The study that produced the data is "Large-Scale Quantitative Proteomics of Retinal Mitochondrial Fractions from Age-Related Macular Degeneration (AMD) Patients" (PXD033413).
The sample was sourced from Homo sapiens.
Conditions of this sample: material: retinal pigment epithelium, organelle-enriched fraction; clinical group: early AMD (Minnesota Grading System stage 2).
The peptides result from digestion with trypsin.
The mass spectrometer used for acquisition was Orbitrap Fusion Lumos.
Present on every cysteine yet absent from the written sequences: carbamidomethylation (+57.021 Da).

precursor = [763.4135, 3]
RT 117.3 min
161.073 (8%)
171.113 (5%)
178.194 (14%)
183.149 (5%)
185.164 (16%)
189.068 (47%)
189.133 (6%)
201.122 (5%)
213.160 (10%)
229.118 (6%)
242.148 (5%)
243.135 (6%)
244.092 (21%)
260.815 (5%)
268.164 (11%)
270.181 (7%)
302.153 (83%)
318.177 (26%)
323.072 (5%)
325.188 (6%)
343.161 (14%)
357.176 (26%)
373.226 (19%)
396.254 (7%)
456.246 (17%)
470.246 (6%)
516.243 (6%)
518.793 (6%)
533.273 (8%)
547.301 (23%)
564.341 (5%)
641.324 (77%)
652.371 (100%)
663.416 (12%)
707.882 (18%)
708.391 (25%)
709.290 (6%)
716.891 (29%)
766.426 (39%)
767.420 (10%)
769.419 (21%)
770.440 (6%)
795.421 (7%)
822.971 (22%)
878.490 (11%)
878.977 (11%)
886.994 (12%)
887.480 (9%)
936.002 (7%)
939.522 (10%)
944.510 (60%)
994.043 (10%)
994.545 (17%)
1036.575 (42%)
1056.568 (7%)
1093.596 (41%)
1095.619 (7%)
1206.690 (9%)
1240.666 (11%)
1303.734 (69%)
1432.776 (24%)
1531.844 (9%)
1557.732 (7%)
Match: MGLVDQLVEPLGPGLKPPEER[Methyl]
Confidence: 65%
Also possible: MGLVDQLVEPLGPGLKPPEE[Methyl]R, probability 20%
Protein: Trifunctional enzyme subunit alpha, mitochondrial (HADHA, P40939); Protein's organism: Homo sapiens; Measured neutral mass: 2287.219 Da
Matched peaks (first sequence):
161.07: a2
171.11: internal GL
185.16: internal LV-CO
189.07: b2
189.13: y1
201.12: internal VE-CO
213.16: internal LV
229.12: internal VE
242.15: internal QL
244.09: internal DQ
268.16: internal PLG
270.18: internal GLV
302.15: b3
318.18: y2
325.19: internal LGPG
343.16: internal VDQ
357.18: internal DQL
456.25: internal LVDQ
516.24: b5
518.79: y9²⁺
547.30: y10²⁺
641.32: y5
652.37: y12²⁺
707.88: y13-H2O²⁺
716.89: y13²⁺
766.43: y14²⁺
769.42: y6
822.97: y15²⁺
878.49: y16-NH3²⁺
886.99: y16²⁺
936.00: y17-NH3²⁺
939.52: y8
944.51: y17²⁺
994.04: y18²⁺
994.55: y18²⁺ M+1
1036.58: y9
1093.60: y10
1206.69: y11
1303.73: y12
1432.78: y13
1531.84: y14